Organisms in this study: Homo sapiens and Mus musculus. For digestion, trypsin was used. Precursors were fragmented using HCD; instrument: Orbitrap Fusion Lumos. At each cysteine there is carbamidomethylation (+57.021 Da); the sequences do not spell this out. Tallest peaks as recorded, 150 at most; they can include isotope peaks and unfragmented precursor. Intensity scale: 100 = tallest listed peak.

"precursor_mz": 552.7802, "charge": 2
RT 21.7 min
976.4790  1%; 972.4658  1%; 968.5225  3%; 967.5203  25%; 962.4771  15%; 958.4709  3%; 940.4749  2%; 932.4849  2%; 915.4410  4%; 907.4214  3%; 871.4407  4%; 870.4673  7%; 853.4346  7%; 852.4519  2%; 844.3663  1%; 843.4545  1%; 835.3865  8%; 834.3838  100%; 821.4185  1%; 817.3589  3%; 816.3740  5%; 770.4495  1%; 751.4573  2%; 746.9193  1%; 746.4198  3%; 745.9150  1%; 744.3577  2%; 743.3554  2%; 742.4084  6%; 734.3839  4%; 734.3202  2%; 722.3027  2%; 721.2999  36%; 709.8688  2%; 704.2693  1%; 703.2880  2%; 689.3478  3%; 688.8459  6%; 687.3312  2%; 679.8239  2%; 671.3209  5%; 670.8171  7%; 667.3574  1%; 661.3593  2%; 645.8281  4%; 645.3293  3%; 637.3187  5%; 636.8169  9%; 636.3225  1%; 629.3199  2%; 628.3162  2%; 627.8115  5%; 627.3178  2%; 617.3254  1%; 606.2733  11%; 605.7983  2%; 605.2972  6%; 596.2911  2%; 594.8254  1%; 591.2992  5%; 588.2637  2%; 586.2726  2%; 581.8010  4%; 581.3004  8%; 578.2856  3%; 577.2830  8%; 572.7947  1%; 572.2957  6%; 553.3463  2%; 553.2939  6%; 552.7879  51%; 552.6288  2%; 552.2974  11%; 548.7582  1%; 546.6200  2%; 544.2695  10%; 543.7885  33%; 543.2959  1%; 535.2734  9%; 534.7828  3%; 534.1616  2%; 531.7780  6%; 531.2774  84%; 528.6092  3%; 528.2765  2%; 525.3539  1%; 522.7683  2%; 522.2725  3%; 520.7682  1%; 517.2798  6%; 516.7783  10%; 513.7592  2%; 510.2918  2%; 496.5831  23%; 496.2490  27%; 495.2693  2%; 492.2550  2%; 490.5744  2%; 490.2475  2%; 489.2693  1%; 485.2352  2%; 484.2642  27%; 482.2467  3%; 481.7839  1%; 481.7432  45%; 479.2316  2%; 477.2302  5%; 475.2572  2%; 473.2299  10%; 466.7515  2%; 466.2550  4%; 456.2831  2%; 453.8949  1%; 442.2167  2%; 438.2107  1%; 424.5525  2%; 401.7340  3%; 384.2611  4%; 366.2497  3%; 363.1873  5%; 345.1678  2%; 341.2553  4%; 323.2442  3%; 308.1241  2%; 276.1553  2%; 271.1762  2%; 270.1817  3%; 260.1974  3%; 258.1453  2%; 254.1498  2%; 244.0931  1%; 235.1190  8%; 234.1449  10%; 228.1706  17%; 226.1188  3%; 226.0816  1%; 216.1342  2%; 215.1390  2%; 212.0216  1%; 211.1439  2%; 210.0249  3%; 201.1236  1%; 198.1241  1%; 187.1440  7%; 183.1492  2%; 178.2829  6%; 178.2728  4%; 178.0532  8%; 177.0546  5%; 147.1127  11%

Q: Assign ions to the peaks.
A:
- y1, 147.1127
- y2, 276.1553
- y3, 363.1873
- y4, 477.2302
- y5, 606.2733
- y6, 721.2999
- y7, 834.3838
- y8, 962.4771
- y8 2+, 481.7432
- b2, 271.1762
- b3, 384.2611
- y2-H2O, 258.1453
- y5-H2O, 588.2637
- y6-H2O, 703.2880
- y6-NH3, 704.2693
- y7-H2O, 816.3740
- y7-NH3, 817.3589
- y8-NH3 2+, 473.2299
- b2-NH3, 254.1498
- b3-H2O, 366.2497
- precursor-NH3 2+, 544.2695
- y8 2+ iso1, 482.2467
- y6 iso1, 722.3027
- y7 iso1, 835.3865

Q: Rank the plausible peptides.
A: (+43.01)-VKLDENSEK (very likely, 85%)

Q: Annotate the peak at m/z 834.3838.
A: m/z 834.3838 is labelled y7, which refers to the last 7 residues (LDENSEK), charge 1+.